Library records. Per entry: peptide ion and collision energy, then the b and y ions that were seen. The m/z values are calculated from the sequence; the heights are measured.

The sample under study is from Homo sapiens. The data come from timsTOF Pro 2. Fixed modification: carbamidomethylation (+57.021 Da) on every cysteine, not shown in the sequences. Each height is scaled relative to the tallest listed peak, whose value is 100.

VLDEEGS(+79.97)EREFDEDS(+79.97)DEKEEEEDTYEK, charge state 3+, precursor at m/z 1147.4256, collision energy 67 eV
213.1598 6 b2
276.1554 22 y2
328.1503 17 y5(2+)
328.1867 28 b3
439.2187 16 y3
457.2293 17 b4
540.2664 100 y4
586.2719 14 b5
643.2933 8 b6
650.2830 33 y10(2+)
655.2933 23 y5
686.2769 12 b11(2+)
714.8043 34 y11(2+)
772.3177 11 y12(2+)
784.3359 19 y6
808.3116 12 b13(2+)
810.2917 15 b7
855.8170 14 y13(2+)
913.3304 19 y14(2+)
913.3785 8 y7
977.8517 25 y15(2+)
1042.4211 15 y8
1095.4354 11 b9
1135.4065 15 b18(2+)
1171.4637 15 y9
1173.4207 9 y18(2+)
1199.9279 11 b19(2+)
1224.4780 5 b10
1251.4712 19 y19(2+)
1264.4491 18 b20(2+)
1299.5587 8 y10
1371.5464 9 b11
1393.4917 11 b22(2+)
1399.4917 14 y21(2+)
1428.0024 10 y22(2+)
1428.6013 14 y11
1451.0051 22 b23(2+)
1486.5734 2 b12
1492.5237 15 y23(2+)
1501.5291 17 b24(2+)
1543.6282 6 y12
1557.0450 12 y24(2+)
1583.0607 16 b25(2+)
1614.5585 12 y25(2+)
1647.5820 18 b26(2+)

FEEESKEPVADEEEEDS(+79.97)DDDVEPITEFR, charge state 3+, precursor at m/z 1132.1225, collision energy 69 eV
175.1190 2 y1
277.1183 12 b2
322.1874 21 y2
333.1845 3 y5(2+)
381.7109 3 y6(2+)
406.1609 9 b3
446.2322 3 y7(2+)
451.2299 12 y3
488.7166 2 b8(2+)
535.2035 8 b4
552.2776 29 y4
553.2798 12 y9(2+)
622.2355 4 b5
631.2828 3 b11(2+)
665.3617 3 y5
668.3068 1 y11(2+)
695.8041 3 b12(2+)
750.3304 4 b6
751.8060 2 y12(2+)
760.3254 4 b13(2+)
762.4145 100 y6
809.3195 2 y13(2+)
824.8467 5 b14(2+)
873.8408 3 y14(2+)
879.3730 21 b7
889.3680 5 b15(2+)
891.4570 29 y7
938.3621 1 y15(2+)
946.8815 4 b16(2+)
976.4258 2 b8
990.5255 11 y8
1067.4047 2 y17(2+)
1075.4943 8 b9
1087.8940 3 b18(2+)
1105.5524 5 y9
1124.9181 2 y18(2+)
1145.4076 2 b19(2+)
1146.5314 3 b10
1160.4366 2 y19(2+)
1202.9210 2 b20(2+)
1209.9708 2 y20(2+)
1220.5793 3 y10
1252.4552 2 b21(2+)
1258.4972 3 y21(2+)
1261.5582 7 b11
1316.9766 7 b22(2+)
1323.0186 3 y22(2+)
1335.6063 2 y11
1365.5029 1 b23(2+)
1387.0660 2 y23(2+)
1390.6008 4 b12
1422.0449 2 b24(2+)
1430.5820 3 y24(2+)
1472.5688 2 b25(2+)
1495.1033 2 y25(2+)
1502.6046 2 y12
1519.6434 3 b13
1537.0901 1 b26(2+)
1559.6246 2 y26(2+)
1610.6243 1 b27(2+)
1617.6316 2 y13
1624.1459 1 y27(2+)
1648.6860 2 b14
1746.6742 1 y14
1777.7286 2 b15
1875.7168 1 y15
1892.7556 1 b16

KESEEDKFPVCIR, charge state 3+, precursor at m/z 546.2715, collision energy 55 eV
173.0921 100 b3(2+)
302.1347 66 b5(2+)
448.2337 51 y3
547.3021 47 y4
644.3549 81 y5
690.3348 21 y11(2+)
718.2890 10 b6
791.4233 61 y6
919.5182 51 y7

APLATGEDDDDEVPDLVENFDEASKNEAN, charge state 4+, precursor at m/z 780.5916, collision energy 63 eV
282.1812 53 b3
333.1405 55 y3
353.2183 48 b4
454.2660 45 b5
511.2875 66 b6
575.2784 21 y5
640.3301 63 b7
662.3104 47 y6
733.3475 53 y7
755.3570 16 b8
862.3901 35 y8
870.3840 20 b9
896.4052 47 y16(2+)
977.4171 8 y9
985.4109 18 b10
1100.4379 100 b11
1124.4855 78 y10
1125.4877 46 y20(2+)
1229.4805 66 b12
1238.5284 31 y11
1240.5146 17 y22(2+)
1328.5488 56 b13
1367.5709 25 y12
1466.6394 27 y13
1540.6285 8 b15
1694.7504 20 y15

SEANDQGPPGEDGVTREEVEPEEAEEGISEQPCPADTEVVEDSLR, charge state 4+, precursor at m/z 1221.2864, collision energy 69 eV
175.1190 29 y1
217.0819 32 b2
288.1190 23 b3
288.2030 32 y2
375.2350 42 y3
402.1619 24 b4
409.2243 18 y7(2+)
490.2620 35 y4
517.1889 19 b5
619.3046 51 y5
645.2474 25 b6
665.8279 57 y12(2+)
702.2689 25 b7
718.3730 50 y6
745.8432 35 y13(2+)
794.3696 100 y14(2+)
805.8557 25 b16(2+)
817.4414 27 y7
858.3989 27 y15(2+)
896.3745 16 b9
922.9202 25 y16(2+)
934.8983 18 b18(2+)
946.4840 24 y8
953.3959 9 b10
966.4362 23 y17(2+)
984.4325 22 b19(2+)
1047.5317 30 y9
1048.9537 30 b20(2+)
1051.4890 19 y19(2+)
1082.4385 18 b11
1162.0015 32 b22(2+)
1162.5586 27 y10
1197.4655 18 b12
1226.5228 33 b23(2+)
1233.5957 19 y11
1326.5626 30 b25(2+)
1330.6486 26 y12
1391.0839 13 b26(2+)
1419.5946 15 b27(2+)
1454.6030 9 b15
1476.1367 25 b28(2+)
1490.6792 20 y13
1519.6527 8 b29(2+)
1584.1740 15 b30(2+)
1587.7319 20 y14
1610.7041 4 b16
1648.2032 23 b31(2+)
1714.7677 17 y30(2+)
1715.7905 14 y15
1739.7467 8 b17
1776.7450 12 b33(2+)
1844.8331 4 y16
1931.8651 9 y17
1967.8577 16 b19
1968.8273 4 b37(2+)

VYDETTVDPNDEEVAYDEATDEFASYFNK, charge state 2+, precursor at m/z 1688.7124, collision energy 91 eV
571.2875 100 y4
608.2562 58 b5
658.3195 69 y5
876.4250 75 y7
1005.4677 13 y8

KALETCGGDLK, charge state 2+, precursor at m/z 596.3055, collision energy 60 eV
260.1969 62 y2
313.2234 63 b3
432.2453 56 y4
442.2660 82 b4
489.2668 50 y5
543.3137 67 b5
649.2974 93 y6
703.3444 48 b6
750.3451 29 y7
817.3873 51 b8
879.3876 29 y8
932.4142 39 b9
992.4717 32 y9
1045.4983 56 b10
1063.5088 100 y10

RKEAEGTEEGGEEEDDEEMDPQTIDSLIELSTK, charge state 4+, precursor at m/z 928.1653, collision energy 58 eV
248.1605 66 y2
285.2033 78 b2
335.1925 63 y3
414.2459 61 b3
448.2766 32 y4
485.2831 83 b4
515.7437 93 b9(2+)
544.2543 50 b10(2+)
572.7651 28 b11(2+)
577.3192 77 y5
614.3256 52 b5
637.2864 74 b12(2+)
671.3471 23 b6
690.4033 80 y6
701.8077 8 b13(2+)
722.8983 67 y13(2+)
766.3290 66 b14(2+)
772.3948 28 b7
780.4118 68 y14(2+)
803.4873 23 y7
823.8425 39 b15(2+)
881.3559 61 b16(2+)
890.5193 49 y8
901.4374 32 b8
945.8772 51 b17(2+)
1005.5463 100 y9
1010.3985 44 b18(2+)
1030.4800 19 b9
1032.4880 37 y18(2+)
1075.9187 62 b19(2+)
1087.5015 71 b10
1118.6304 31 y10
1133.4323 64 b20(2+)
1181.9586 25 b21(2+)
1219.6780 22 y11
1245.9879 48 b22(2+)
1273.5656 12 b12
1296.5117 29 b23(2+)
1347.7366 8 y12
1353.0538 30 b24(2+)
1444.7893 18 y13
1454.0833 45 b26(2+)
1531.6506 39 b14
1567.1674 56 b28(2+)
1690.8568 8 y15

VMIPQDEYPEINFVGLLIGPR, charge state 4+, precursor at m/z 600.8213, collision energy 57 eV
442.2773 68 y4
555.3613 16 y5
725.4669 57 y7
824.5353 21 y8
976.4445 64 b8
1085.6466 100 y10
1198.7307 91 y11
1327.7732 80 y12

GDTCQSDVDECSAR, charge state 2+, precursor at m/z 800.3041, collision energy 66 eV
493.2188 52 y4
622.2614 100 y5
737.2883 25 y6
836.3567 44 y7
951.3836 61 y8
1038.4156 62 y9